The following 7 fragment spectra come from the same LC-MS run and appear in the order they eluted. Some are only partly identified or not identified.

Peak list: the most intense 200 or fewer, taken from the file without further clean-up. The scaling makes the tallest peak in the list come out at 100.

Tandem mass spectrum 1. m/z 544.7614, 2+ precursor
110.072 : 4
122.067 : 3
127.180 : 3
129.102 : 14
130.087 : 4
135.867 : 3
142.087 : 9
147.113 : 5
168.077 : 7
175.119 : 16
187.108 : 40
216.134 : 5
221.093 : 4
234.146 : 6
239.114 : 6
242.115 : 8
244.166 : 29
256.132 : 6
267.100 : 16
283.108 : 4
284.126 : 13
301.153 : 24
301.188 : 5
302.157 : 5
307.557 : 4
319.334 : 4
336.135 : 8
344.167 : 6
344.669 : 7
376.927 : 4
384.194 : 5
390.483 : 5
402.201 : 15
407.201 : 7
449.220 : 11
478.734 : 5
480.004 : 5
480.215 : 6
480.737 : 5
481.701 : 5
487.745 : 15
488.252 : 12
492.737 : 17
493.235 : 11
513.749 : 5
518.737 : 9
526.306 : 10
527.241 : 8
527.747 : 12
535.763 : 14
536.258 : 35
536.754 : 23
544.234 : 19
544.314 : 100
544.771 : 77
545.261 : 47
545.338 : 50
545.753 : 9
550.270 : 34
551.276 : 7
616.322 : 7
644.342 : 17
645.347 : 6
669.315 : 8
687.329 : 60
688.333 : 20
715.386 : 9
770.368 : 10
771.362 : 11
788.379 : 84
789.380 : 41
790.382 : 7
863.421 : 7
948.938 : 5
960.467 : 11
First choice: NK[Carboxymethyl]THTLC[Carboxymethyl]R
How sure: 0.75
Other contenders: -
Fragment assignments:
y1 +R 175.12
y2 +C[Carboxymethyl] 336.14
y3 +L 449.22
y4 +T 550.27
y5 +H 687.33
y5^2 344.17
y6 +T 788.38
y7^2 +K[Carboxymethyl] 487.75
b2 +NK[Carboxymethyl] 301.15
b3 +T 402.20
y5-18 669.32
y6-18 770.37
y7-18^2 478.73
b2-17 284.13
b3-18 384.19
prec-18^2 535.76
prec-17^2 536.26
int TH 239.11
immonium H 110.07
b2 M+1 302.16
y4 M+1 551.28
y5 M+1 688.33
y6 M+1 789.38
y6 M+2 790.38

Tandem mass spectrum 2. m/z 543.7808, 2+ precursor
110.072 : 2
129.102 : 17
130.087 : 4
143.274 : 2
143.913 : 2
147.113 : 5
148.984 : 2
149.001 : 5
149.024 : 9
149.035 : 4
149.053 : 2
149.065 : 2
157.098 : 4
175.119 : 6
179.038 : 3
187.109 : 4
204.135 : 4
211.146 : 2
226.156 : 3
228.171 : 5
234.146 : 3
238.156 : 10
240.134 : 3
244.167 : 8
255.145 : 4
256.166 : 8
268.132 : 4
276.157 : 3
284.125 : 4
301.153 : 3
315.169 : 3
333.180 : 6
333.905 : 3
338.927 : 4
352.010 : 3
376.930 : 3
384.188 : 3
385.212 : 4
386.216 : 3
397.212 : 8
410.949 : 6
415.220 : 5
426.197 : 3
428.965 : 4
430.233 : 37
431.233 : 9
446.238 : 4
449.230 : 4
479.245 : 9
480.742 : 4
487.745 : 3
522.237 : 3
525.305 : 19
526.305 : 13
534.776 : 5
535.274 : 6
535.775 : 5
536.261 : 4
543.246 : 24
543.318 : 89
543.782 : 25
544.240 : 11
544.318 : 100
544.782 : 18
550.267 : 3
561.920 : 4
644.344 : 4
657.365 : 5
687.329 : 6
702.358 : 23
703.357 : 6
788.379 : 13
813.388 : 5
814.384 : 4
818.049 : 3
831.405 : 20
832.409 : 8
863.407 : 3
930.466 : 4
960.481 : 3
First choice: [Formyl]-KVEGAQNQGK
How sure: 0.85
Other contenders: K[Formyl]VEGAQNQGK [0.05]
Monoisotopic mass: 1085.5465 Da; Backbone bonds with an ion: 6 of 9; From protein: Ribosome-binding protein 1 (RRBP1, Q9P2E9)
Fragment assignments (top candidate):
y1 +K 147.11
y2 +G 204.14
y4 +NQ 446.24
y7 +GAQ 702.36
y8 +E 831.41
y9 +V 930.47
b1 +[Formyl]-K 157.10
b2 +V 256.17
b3 +E 385.21
y1-17 130.09
y2-17 187.11
y3-17 315.17
y8-18 813.39
b2-18 238.16
a1 129.10
a2 228.17
prec-18^2 534.78
prec-17^2 535.27
prec^2 543.78
prec-17^2 M+1 535.78
y7 M+1 703.36
y8 M+1 832.41

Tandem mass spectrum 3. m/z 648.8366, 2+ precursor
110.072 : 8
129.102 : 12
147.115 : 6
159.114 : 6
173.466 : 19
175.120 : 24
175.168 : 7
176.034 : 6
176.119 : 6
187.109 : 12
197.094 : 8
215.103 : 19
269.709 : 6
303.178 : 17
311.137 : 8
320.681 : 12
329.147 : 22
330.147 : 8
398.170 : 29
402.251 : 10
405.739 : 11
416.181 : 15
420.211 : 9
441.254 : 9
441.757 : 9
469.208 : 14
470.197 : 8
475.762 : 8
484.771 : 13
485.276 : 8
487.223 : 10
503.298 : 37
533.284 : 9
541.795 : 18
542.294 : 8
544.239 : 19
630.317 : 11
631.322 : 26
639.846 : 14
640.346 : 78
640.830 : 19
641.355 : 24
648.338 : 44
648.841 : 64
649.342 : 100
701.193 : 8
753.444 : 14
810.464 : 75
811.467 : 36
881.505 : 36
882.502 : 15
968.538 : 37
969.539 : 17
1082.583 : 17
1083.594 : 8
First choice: [Formyl]-SVNSAGLHTVQR
How sure: 0.90
Other contenders: -
Monoisotopic mass: 1295.6582 Da; Backbone bonds with an ion: 10 of 11; From protein: Partitioning defective 3 homolog (PARD3, Q8TEW0)
Fragment assignments:
y1 +R 175.12
y2 +Q 303.18
y3 +V 402.25
y4 +T 503.30
y5 +H 640.35
y6 +L 753.44
y7 +G 810.46
y7^2 405.74
y8 +A 881.51
y8^2 441.25
y9 +S 968.54
y9^2 484.77
y10 +N 1082.58
y10^2 541.80
b2 +[Formyl]-SV 215.10
b3 +N 329.15
b4 +S 416.18
b5 +A 487.22
b6 +G 544.24
y9-18^2 475.76
y10-17^2 533.28
b2-18 197.09
b3-18 311.14
b4-18 398.17
b5-18 469.21
b5-17 470.20
a2 187.11
prec-18^2 639.85
prec^2 648.84
immonium H 110.07
y8^2 M+1 441.76
y9^2 M+1 485.28
y10^2 M+1 542.29
y5 M+1 641.36
prec^2 M+1 649.34
y7 M+1 811.47
y8 M+1 882.50
y9 M+1 969.54
y10 M+1 1083.59

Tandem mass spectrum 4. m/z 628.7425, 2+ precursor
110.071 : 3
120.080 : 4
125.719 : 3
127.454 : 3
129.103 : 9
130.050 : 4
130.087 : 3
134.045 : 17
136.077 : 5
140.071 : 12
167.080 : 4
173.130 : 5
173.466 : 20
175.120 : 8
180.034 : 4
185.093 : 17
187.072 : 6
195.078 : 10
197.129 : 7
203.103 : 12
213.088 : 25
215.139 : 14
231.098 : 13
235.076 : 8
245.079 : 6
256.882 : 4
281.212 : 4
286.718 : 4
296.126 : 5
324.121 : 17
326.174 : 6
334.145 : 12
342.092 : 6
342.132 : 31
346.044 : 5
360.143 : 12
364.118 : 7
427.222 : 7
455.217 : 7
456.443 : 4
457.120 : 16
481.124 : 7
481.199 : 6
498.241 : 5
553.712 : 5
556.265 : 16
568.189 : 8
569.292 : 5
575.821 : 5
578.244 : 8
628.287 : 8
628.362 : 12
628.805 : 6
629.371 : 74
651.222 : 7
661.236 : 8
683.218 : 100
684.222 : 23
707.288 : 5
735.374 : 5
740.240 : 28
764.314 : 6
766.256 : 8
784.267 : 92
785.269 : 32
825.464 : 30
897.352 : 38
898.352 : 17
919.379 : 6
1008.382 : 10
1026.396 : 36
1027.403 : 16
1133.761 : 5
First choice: ETEITPEDGED, carrying a sodium ion in place of a proton (+21.982 Da) at an undetermined site
How sure: 0.90
Other contenders: -
From protein: Band 4.1-like protein 3 (EPB41L3, Q9Y2J2)
Fragment assignments:
y1 +D 134.05
y3 +GE[Cation:Na] 342.09
y4 +D 457.12
y6 +PE 683.22
y7 +T 784.27
y8 +I 897.35
y9 +E 1026.40
b2 +ET 231.10
b3 +E 360.14
y7-18 766.26
y9-18 1008.38
b2-18 213.09
b3-18 342.13
b4-18 455.22
b5-18 556.27
a2 203.10
int IT-18 197.13
int IT 215.14
int ED 245.08
y6 M+1 684.22
y7 M+1 785.27
y8 M+1 898.35
y9 M+1 1027.40

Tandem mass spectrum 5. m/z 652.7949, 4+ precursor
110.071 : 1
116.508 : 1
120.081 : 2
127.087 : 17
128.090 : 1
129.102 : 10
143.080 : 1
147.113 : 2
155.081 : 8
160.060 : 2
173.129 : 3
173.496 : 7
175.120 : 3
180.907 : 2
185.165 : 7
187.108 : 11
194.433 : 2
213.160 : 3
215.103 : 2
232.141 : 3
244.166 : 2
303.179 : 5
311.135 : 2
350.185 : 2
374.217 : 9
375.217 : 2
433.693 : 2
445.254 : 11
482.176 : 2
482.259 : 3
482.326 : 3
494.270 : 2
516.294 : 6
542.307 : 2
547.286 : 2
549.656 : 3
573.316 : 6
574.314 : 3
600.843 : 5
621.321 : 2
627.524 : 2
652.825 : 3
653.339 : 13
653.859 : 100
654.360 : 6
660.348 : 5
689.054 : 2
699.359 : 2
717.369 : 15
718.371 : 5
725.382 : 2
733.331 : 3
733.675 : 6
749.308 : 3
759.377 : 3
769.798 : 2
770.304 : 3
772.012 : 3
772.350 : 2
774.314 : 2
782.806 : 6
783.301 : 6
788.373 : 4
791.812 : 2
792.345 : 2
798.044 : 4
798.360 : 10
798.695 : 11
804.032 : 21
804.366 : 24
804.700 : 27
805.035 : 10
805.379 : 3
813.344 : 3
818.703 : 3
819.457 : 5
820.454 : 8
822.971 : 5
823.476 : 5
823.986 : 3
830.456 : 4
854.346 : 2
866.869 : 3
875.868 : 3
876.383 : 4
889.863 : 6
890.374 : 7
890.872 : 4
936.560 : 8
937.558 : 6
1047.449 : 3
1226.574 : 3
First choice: GPPDFSSDEEREPTPVLGSGAAAAGR with a calcium ion in place of two protons (+37.947 Da) (unlocalised)
How sure: 0.40
Other contenders: -
Fragment assignments:
y1 +R 175.12
y2 +G 232.14
y3 +A 303.18
y4 +A 374.22
y5 +A 445.25
y6 +A 516.29
y7 +G 573.32
y8 +S 660.35
y9 +G 717.37
y10 +L 830.46
y24^3 818.70
b2 +GP 155.08
b14^2 791.81
b16^2 +PV 889.86
y9-18 699.36
y9-18^2 350.19
b14-18^2 782.81
a2 127.09
immonium F 120.08
a2 M+1 128.09
y4 M+1 375.22
y7 M+1 574.31
y9 M+1 718.37
b14-18^2 M+1 783.30

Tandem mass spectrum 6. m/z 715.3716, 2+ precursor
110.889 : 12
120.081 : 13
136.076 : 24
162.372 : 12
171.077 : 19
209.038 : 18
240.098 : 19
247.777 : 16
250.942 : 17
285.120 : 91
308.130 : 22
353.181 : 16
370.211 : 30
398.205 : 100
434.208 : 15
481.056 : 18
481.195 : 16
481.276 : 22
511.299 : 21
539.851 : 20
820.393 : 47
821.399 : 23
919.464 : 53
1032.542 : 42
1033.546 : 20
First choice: [Formyl]-AANILVGENLVC[Carboxymethyl]K
How sure: 0.85
Other contenders: -
Monoisotopic mass: 1428.7283 Da; Backbone bonds with an ion: 6 of 12
Fragment assignments:
y2 +C[Carboxymethyl]K 308.13
y7 820.39
y8 +V 919.46
y9 +L 1032.54
b2 +[Formyl]-AA 171.08
b3 +N 285.12
b4 +I 398.21
a4 370.21
y7 M+1 821.40
y9 M+1 1033.55

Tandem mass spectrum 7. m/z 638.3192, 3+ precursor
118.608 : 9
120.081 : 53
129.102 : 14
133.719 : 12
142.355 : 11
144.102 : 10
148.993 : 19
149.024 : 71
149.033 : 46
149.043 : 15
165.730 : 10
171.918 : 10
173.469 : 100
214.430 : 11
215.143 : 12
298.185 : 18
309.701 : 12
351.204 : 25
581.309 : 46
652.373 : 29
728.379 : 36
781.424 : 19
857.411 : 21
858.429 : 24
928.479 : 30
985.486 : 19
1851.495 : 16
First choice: [Formyl]-IRPGEFEQFESTIGFK
How sure: 0.85
Other contenders: -
Monoisotopic mass: 1911.9367 Da; Backbone bonds with an ion: 8 of 15; From protein: Band 4.1-like protein 3 (EPB41L3, Q9Y2J2)
Fragment assignments:
y3 +GFK 351.20
y6 +STI 652.37
y7 +E 781.42
y8 +F 928.48
b2 +[Formyl]-IR 298.19
b5 +PGE 581.31
b6 +F 728.38
b7 +E 857.41
b8 +Q 985.49
y1-18 129.10
int TI 215.14
immonium F 120.08

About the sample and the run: The origin of the sample is Homo sapiens. Sample details: material: immortalized podocytes, streptavidin pulldown; treatment: BioID bait Rac1; genotype: wild type. The enzyme used for digestion was trypsin. Note that the instrument was Orbitrap Fusion.